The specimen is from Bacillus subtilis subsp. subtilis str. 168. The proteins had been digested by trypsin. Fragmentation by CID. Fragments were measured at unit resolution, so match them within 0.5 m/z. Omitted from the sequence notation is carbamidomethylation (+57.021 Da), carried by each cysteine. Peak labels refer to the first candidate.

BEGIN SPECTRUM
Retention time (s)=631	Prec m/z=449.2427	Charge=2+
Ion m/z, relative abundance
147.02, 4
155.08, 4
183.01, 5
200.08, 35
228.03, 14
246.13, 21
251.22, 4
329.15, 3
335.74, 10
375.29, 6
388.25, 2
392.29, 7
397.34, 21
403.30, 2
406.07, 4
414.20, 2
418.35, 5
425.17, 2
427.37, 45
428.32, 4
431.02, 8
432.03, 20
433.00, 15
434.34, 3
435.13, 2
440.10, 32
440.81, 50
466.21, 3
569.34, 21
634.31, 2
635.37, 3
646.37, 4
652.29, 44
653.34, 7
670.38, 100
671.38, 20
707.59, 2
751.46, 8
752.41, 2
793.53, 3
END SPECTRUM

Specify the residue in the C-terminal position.
Lysine, i.e. K.

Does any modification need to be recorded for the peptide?
No.

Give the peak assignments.
147.02: y1
246.13: y2
375.29: y3
432.03: y4
569.34: y5
670.38: y6
335.74: y6 2+
392.29: y7 2+
228.03: b2
329.15: b3
466.21: b4
652.29: b6
751.46: b7
414.20: y4-H2O
634.31: b6-H2O
635.37: b6-NH3
200.08: a2
440.10: parent-H2O 2+
671.38: y6 M+1
752.41: b7 M+1

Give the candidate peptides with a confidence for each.
NITHGEVK (99%)

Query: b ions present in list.
b2, b3, b4, b6 and b7.